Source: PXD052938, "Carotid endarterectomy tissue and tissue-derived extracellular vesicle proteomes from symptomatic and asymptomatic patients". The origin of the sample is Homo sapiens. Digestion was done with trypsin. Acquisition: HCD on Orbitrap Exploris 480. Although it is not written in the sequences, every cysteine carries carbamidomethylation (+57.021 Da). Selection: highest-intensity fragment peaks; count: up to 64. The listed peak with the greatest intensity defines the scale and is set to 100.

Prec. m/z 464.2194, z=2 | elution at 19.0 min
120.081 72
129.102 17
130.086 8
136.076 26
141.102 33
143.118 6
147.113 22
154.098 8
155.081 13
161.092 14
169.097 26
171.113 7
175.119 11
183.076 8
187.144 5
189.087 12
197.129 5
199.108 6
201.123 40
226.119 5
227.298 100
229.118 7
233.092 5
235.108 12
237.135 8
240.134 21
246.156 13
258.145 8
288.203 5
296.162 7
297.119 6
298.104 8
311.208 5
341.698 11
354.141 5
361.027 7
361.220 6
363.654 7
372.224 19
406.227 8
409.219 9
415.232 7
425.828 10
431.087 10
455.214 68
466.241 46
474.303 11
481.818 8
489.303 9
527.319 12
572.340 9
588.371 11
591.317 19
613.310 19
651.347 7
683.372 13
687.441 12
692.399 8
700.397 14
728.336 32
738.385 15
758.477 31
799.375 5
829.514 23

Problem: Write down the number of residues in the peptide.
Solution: It contains 8 residues.

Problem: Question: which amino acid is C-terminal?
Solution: Arginine (R)

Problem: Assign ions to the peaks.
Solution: {"y1": 175.119, "y2": 246.156, "y3": 409.219, "y4": 466.241, "y5": 613.310, "y6": 728.336, "y7": 799.375, "b2-17": 183.076, "b3-18": 297.119, "b3-17": 298.104, "parent-18(2+)": 455.214, "imm(F)": 120.081, "imm(Y)": 136.076}

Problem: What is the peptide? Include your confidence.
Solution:
* QADFGYAR, probability 99%

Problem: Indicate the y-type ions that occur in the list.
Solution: y1, y2, y3, y4, y5, y6 and y7.